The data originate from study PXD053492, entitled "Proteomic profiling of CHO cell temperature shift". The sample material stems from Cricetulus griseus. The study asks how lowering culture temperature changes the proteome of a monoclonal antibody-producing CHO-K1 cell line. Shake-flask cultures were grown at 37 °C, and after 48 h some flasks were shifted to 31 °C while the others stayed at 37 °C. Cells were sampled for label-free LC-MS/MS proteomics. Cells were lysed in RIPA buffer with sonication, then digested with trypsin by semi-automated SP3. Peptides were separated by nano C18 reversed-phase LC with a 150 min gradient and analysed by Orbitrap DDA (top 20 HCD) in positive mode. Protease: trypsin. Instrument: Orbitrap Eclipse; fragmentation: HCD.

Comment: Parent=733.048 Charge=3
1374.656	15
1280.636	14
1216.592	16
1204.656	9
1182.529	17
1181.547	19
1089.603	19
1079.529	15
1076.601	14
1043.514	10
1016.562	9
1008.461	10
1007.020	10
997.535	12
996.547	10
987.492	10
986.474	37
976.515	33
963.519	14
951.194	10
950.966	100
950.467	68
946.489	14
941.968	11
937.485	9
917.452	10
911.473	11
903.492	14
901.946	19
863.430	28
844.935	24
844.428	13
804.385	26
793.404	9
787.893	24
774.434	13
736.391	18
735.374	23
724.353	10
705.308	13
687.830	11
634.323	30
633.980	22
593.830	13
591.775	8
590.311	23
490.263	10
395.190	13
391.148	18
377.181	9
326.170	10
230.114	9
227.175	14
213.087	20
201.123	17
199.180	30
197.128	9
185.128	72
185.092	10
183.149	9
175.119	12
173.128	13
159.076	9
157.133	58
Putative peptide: ALLPDLSISAHQNYAEWLR
Estimated probability: 0.99
Modifications: none
Chemical formula: C100H153N27O29
Explained intensity: 45%
Bond coverage: 9 of 18
Order not fixed by the main ion series: A1-L2, S7-I8, S9-A10, Q12-L18
Fragment ions: 175.119 = y1 | 1079.529 = y8 | 1216.592 = y9 | 1374.656 = y11 | 687.830 = y11++ | 787.893 = y13++ | 844.428 = y14++ | 901.946 = y15++ | 950.467 = y16++ | 633.980 = y16+++ | 1007.020 = y17++ | 185.128 = b2 | 735.374 = y12-H2O++ | 941.968 = y16-NH3++ | 946.489 = b17-H2O++ | 157.133 = a2 | 326.170 = LPD internal | 844.935 = y14++ isotope | 950.966 = y16++ isotope